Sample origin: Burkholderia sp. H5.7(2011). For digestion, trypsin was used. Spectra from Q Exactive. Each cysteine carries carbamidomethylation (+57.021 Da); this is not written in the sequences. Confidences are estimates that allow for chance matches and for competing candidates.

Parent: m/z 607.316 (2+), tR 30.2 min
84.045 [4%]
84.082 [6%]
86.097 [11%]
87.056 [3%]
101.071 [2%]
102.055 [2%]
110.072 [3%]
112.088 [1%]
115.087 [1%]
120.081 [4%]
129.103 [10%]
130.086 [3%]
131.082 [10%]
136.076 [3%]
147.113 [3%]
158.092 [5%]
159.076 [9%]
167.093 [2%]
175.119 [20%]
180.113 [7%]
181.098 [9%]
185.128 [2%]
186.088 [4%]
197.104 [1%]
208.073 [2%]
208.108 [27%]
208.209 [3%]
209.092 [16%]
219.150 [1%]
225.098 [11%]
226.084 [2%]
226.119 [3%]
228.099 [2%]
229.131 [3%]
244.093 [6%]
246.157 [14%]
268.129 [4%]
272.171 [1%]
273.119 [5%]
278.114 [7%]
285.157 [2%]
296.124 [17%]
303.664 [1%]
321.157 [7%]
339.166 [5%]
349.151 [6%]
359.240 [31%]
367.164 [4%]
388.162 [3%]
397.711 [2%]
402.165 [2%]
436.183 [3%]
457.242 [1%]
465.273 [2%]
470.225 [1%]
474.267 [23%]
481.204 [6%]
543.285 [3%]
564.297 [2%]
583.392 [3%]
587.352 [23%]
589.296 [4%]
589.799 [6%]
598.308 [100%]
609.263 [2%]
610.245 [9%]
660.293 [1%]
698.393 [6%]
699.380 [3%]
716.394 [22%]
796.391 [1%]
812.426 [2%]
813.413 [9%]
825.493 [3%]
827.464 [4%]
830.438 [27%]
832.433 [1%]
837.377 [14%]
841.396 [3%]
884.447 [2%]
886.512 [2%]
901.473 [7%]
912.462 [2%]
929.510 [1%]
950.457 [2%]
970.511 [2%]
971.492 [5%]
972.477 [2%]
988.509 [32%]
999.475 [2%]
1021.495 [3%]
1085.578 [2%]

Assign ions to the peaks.
175.119 is y_1; 246.157 is y_2; 359.240 is y_3; 474.267 is y_4; 587.352 is y_5; 716.394 is y_6; 830.438 is y_7; 901.473 is y_8; 988.509 is y_9; 543.285 is y_10²⁺; 226.119 is b_2; 158.092 is y_1-NH3; 229.131 is y_2-NH3; 457.242 is y_4-NH3; 812.426 is y_7-H2O; 813.413 is y_7-NH3; 884.447 is y_8-NH3; 208.108 is b_2-H2O; 209.092 is b_2-NH3; 296.124 is b_3-NH3; 367.164 is b_4-NH3; 481.204 is b_5-NH3; 609.263 is b_6-H2O; 610.245 is b_6-NH3; 837.377 is b_8-H2O; 950.457 is b_9-H2O; 1021.495 is b_10-H2O; 101.071 is a_1; 285.157 is a_3; 598.308 is p-H2O²⁺; 131.082 is int SA-CO; 159.076 is int SA; 185.128 is int IA; 186.088 is int AN; 226.084 is int NE-H2O; 244.093 is int NE; 273.119 is int SAN; 402.165 is int SANE; 84.045 is E-H2O immonium; 86.097 is L/I immonium; 87.056 is N immonium; 102.055 is E immonium; 112.088 is R-NH3 immonium

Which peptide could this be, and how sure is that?
QPSANELDIAR
Confidence: 0.99
Next best: none close

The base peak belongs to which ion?
The peak at m/z 598.308 is assigned to p-H2O²⁺, which represents the whole peptide after loss of water.

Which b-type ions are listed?
b2.

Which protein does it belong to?
NAD(P)H dehydrogenase (quinone) (wrbA_4, A0AAE8NJU5, Burkholderia cepacia), residues 175 to 185 (shared; other genes: 4).

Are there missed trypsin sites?
None were missed.